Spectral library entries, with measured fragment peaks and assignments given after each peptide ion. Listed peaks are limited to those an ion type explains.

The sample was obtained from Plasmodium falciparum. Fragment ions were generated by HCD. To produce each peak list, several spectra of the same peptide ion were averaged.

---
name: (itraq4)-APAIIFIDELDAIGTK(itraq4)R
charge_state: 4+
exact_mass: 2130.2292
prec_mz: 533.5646
peaks:
  - mass_to_charge: 145.108
    i: 8
    annotation: "whole tag"
  - mass_to_charge: 169.096
    i: 9
    annotation: "int PA"
  - mass_to_charge: 175.118
    i: 15
    annotation: "y1+"
  - mass_to_charge: 188.149
    i: 6
    annotation: "a1+"
  - mass_to_charge: 201.122
    i: 6
    annotation: "int ID-CO"
  - mass_to_charge: 216.145
    i: 19
    annotation: "b1+"
  - mass_to_charge: 217.081
    i: 16
    annotation: "int DE-CO"
  - mass_to_charge: 229.117
    i: 15
    annotation: "int ID"
  - mass_to_charge: 233.164
    i: 28
    annotation: "int IF-CO"
  - mass_to_charge: 245.076
    i: 29
    annotation: "int DE"
  - mass_to_charge: 261.158
    i: 7
    annotation: "int IF"
  - mass_to_charge: 282.180
    i: 12
    annotation: "int PAI"
  - mass_to_charge: 300.154
    i: 5
    annotation: "int LDA"
  - mass_to_charge: 303.195
    i: 4
    annotation: "y4++"
  - mass_to_charge: 340.148
    i: 6
    annotation: "int IDE-H2O"
  - mass_to_charge: 356.240
    i: 10
    annotation: "a3+"
  - mass_to_charge: 358.159
    i: 12
    annotation: "int IDE"
  - mass_to_charge: 359.737
    i: 6
    annotation: "y5++"
  - mass_to_charge: 376.185
    i: 6
    annotation: "int FID"
  - mass_to_charge: 384.234
    i: 92
    annotation: "b3+"
  - mass_to_charge: 395.255
    i: 44
    annotation: "y6++"
  - mass_to_charge: 430.288
    i: 2
    annotation: "y2-NH3+"
  - mass_to_charge: 431.270
    i: 2
    annotation: "int GTK(itraq4)"
  - mass_to_charge: 447.314
    i: 2
    annotation: "y2+"
  - mass_to_charge: 452.768
    i: 13
    annotation: "y7++"
  - mass_to_charge: 469.323
    i: 23
    annotation: "a4+"
  - mass_to_charge: 473.185
    i: 6
    annotation: "int DELD"
  - mass_to_charge: 497.318
    i: 100
    annotation: "b4+"
  - mass_to_charge: 509.310
    i: 18
    annotation: "y8++"
  - mass_to_charge: 548.362
    i: 3
    annotation: "y3+"
  - mass_to_charge: 564.826
    i: 8
    annotation: "y9-H2O++"
  - mass_to_charge: 573.831
    i: 18
    annotation: "y9++"
  - mass_to_charge: 582.407
    i: 3
    annotation: "a5+"
  - mass_to_charge: 588.356
    i: 10
    annotation: "y4-NH3+"
  - mass_to_charge: 605.383
    i: 34
    annotation: "y4+"
  - mass_to_charge: 610.402
    i: 45
    annotation: "b5+"
  - mass_to_charge: 622.339
    i: 3
    annotation: "y10-H2O++"
  - mass_to_charge: 631.344
    i: 32
    annotation: "y10++"
  - mass_to_charge: 687.886
    i: 10
    annotation: "y11++"
  - mass_to_charge: 701.440
    i: 3
    annotation: "y5-NH3+"
  - mass_to_charge: 718.466
    i: 15
    annotation: "y5+"
  - mass_to_charge: 729.477
    i: 4
    annotation: "a6+"
  - mass_to_charge: 757.469
    i: 8
    annotation: "b6+"
  - mass_to_charge: 761.420
    i: 4
    annotation: "y12++"
  - mass_to_charge: 772.478
    i: 4
    annotation: "y6-NH3+"
  - mass_to_charge: 789.503
    i: 24
    annotation: "y6+"
  - mass_to_charge: 887.504
    i: 3
    annotation: "y7-NH3+"
  - mass_to_charge: 904.529
    i: 22
    annotation: "y7+"
  - mass_to_charge: 1017.613
    i: 7
    annotation: "y8+"
  - mass_to_charge: 1146.657
    i: 2
    annotation: "y9+"
  - mass_to_charge: 1261.679
    i: 5
    annotation: "y10+"
Probability: 99%

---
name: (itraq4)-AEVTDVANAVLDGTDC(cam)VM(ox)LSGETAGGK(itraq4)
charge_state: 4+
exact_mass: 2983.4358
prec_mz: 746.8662
peaks:
  - mass_to_charge: 102.055
    i: 12
    annotation: "immonium E"
  - mass_to_charge: 104.053
    i: 6
    annotation: "immonium M"
  - mass_to_charge: 133.044
    i: 8
    annotation: "immonium C(cam)"
  - mass_to_charge: 143.118
    i: 7
    annotation: "int VA-CO"
  - mass_to_charge: 145.109
    i: 19
    annotation: "whole tag"
  - mass_to_charge: 158.093
    i: 8
    annotation: "int AN-CO"
  - mass_to_charge: 171.114
    i: 6
    annotation: "int VA"
  - mass_to_charge: 183.114
    i: 5
    annotation: "int VT-H2O"
  - mass_to_charge: 186.088
    i: 35
    annotation: "int AN"
  - mass_to_charge: 187.072
    i: 5
    annotation: "int GE"
  - mass_to_charge: 199.072
    i: 5
    annotation: "int TD-H2O"
  - mass_to_charge: 201.124
    i: 10
    annotation: "int VT"
  - mass_to_charge: 212.104
    i: 7
    annotation: "int TAG-H2O"
  - mass_to_charge: 217.083
    i: 5
    annotation: "int TD"
  - mass_to_charge: 229.120
    i: 10
    annotation: "int EV"
  - mass_to_charge: 230.114
    i: 6
    annotation: "int TAG"
  - mass_to_charge: 232.113
    i: 5
    annotation: "int C(cam)V-CO"
  - mass_to_charge: 233.133
    i: 6
    annotation: "int M(ox)L-CO"
  - mass_to_charge: 256.094
    i: 7
    annotation: "int DGT-H2O"
  - mass_to_charge: 257.126
    i: 7
    annotation: "int ANA"
  - mass_to_charge: 260.108
    i: 6
    annotation: "int C(cam)V"
  - mass_to_charge: 261.128
    i: 7
    annotation: "int M(ox)L"
  - mass_to_charge: 274.105
    i: 8
    annotation: "int DGT"
  - mass_to_charge: 276.066
    i: 6
    annotation: "int DC(cam)"
  - mass_to_charge: 285.157
    i: 11
    annotation: "int VAN"
  - mass_to_charge: 286.141
    i: 5
    annotation: "int DVA"
  - mass_to_charge: 291.216
    i: 67
    annotation: "y1+"
  - mass_to_charge: 345.191
    i: 11
    annotation: "b2+"
  - mass_to_charge: 348.238
    i: 31
    annotation: "y2+"
  - mass_to_charge: 375.133
    i: 6
    annotation: "int DC(cam)V"
  - mass_to_charge: 389.131
    i: 5
    annotation: "int DGTD"
  - mass_to_charge: 405.260
    i: 100
    annotation: "y3+"
  - mass_to_charge: 407.142
    i: 7
    annotation: "int C(cam)VM(ox)"
  - mass_to_charge: 444.260
    i: 22
    annotation: "b3+"
  - mass_to_charge: 476.297
    i: 43
    annotation: "y4+"
  - mass_to_charge: 522.173
    i: 5
    annotation: "int DC(cam)VM(ox)"
  - mass_to_charge: 527.297
    i: 6
    annotation: "b4-H2O+"
  - mass_to_charge: 545.309
    i: 9
    annotation: "b4+"
  - mass_to_charge: 577.346
    i: 41
    annotation: "y5+"
  - mass_to_charge: 642.325
    i: 6
    annotation: "b5-H2O+"
  - mass_to_charge: 660.336
    i: 99
    annotation: "b5+"
  - mass_to_charge: 706.391
    i: 10
    annotation: "y6+"
  - mass_to_charge: 731.410
    i: 4
    annotation: "a6+"
  - mass_to_charge: 759.405
    i: 69
    annotation: "b6+"
  - mass_to_charge: 763.411
    i: 42
    annotation: "y7+"
  - mass_to_charge: 830.443
    i: 52
    annotation: "b7+"
  - mass_to_charge: 850.444
    i: 48
    annotation: "y8+"
  - mass_to_charge: 944.487
    i: 21
    annotation: "b8+"
  - mass_to_charge: 963.528
    i: 21
    annotation: "y9+"
  - mass_to_charge: 1015.525
    i: 32
    annotation: "b9+"
  - mass_to_charge: 1046.567
    i: 15
    annotation: "y10-CH4SO+"
  - mass_to_charge: 1110.565
    i: 12
    annotation: "y10+"
  - mass_to_charge: 1114.594
    i: 7
    annotation: "b10+"
Probability: 99%

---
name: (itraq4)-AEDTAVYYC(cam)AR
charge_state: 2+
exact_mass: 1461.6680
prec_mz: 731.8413
peaks:
  - mass_to_charge: 133.043
    i: 7
    annotation: "immonium C(cam)"
  - mass_to_charge: 136.076
    i: 45
    annotation: "immonium Y"
  - mass_to_charge: 145.108
    i: 35
    annotation: "whole tag"
  - mass_to_charge: 158.092
    i: 8
    annotation: "y1-NH3+"
  - mass_to_charge: 175.119
    i: 44
    annotation: "y1+"
  - mass_to_charge: 188.151
    i: 20
    annotation: "a1+"
  - mass_to_charge: 216.147
    i: 22
    annotation: "b1+"
  - mass_to_charge: 229.131
    i: 7
    annotation: "y2-NH3+"
  - mass_to_charge: 246.157
    i: 15
    annotation: "y2+"
  - mass_to_charge: 317.195
    i: 13
    annotation: "a2+"
  - mass_to_charge: 324.102
    i: 7
    annotation: "int YC(cam)"
  - mass_to_charge: 327.134
    i: 6
    annotation: "int YY"
  - mass_to_charge: 345.190
    i: 22
    annotation: "b2+"
  - mass_to_charge: 389.159
    i: 19
    annotation: "y3-NH3+"
  - mass_to_charge: 406.187
    i: 14
    annotation: "y3+"
  - mass_to_charge: 460.217
    i: 93
    annotation: "b3+"
  - mass_to_charge: 543.252
    i: 17
    annotation: "b4-H2O+"
  - mass_to_charge: 552.225
    i: 8
    annotation: "y4-NH3+"
  - mass_to_charge: 561.263
    i: 20
    annotation: "b4+"
  - mass_to_charge: 569.250
    i: 23
    annotation: "y4+"
  - mass_to_charge: 614.293
    i: 19
    annotation: "b5-H2O+"
  - mass_to_charge: 632.302
    i: 59
    annotation: "b5+"
  - mass_to_charge: 715.294
    i: 6
    annotation: "y5-NH3+"
  - mass_to_charge: 831.382
    i: 34
    annotation: "y6+"
  - mass_to_charge: 894.431
    i: 18
    annotation: "b7+"
  - mass_to_charge: 902.419
    i: 43
    annotation: "y7+"
  - mass_to_charge: 1003.468
    i: 100
    annotation: "y8+"
  - mass_to_charge: 1118.496
    i: 45
    annotation: "y9+"
  - mass_to_charge: 1247.536
    i: 45
    annotation: "y10+"
Probability: 99%